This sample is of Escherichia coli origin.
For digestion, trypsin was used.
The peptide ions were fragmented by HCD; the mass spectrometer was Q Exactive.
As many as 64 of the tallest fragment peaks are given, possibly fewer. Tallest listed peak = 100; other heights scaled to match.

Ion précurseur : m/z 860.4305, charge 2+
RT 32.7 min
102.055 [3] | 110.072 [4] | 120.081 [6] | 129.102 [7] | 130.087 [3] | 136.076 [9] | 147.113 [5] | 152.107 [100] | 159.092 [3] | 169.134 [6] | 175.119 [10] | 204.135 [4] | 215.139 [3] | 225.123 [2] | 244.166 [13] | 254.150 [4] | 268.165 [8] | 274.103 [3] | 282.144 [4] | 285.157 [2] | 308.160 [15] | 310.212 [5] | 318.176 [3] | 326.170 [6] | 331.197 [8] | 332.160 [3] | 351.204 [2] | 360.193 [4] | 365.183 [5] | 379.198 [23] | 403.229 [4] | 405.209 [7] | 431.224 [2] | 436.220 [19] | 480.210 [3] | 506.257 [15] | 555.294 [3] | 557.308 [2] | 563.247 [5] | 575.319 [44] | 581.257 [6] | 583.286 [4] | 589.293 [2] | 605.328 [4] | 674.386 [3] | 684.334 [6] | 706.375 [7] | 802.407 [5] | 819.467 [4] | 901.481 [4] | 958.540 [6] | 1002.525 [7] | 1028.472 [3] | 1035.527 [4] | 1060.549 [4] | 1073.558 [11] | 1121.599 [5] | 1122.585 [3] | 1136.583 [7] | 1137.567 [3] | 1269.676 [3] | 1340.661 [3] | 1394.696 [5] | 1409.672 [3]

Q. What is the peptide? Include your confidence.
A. EK[Crotonyl]GDTYGNLVPFSPK
ID confidence: near certain, 99%
Also possible: -

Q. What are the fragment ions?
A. y(5) at 575.319 | b(2)-H2O at 308.160 | y(2) at 244.166 | immonium Y at 136.076 | y(3) at 331.197 | y(1)-H2O at 129.102 | immonium F at 120.081 | b(5)-H2O at 581.257 | y(9) at 958.540 | b(2) at 326.170 | y(1) at 147.113 | b(3)-H2O at 365.183 | internal LVP at 310.212 | y(13) at 1394.696 | y(10) at 1121.599 | b(9)-H2O at 1028.472 | internal PFS at 332.160 | y(6) at 674.386 | a(1) at 102.055 | y(1)-NH3 at 130.087 | internal GDT at 274.103 | b(4)-H2O at 480.210 | y(5)-H2O at 557.308 | internal GNL at 285.157

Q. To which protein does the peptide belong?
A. Fe(3+) dicitrate transport protein FecA (fecA, P13036), residues 652 to 666.

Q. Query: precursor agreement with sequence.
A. The computed m/z is 860.4331; the error is therefore -3.0 ppm.

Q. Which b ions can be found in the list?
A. b2.

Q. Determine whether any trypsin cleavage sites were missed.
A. Zero.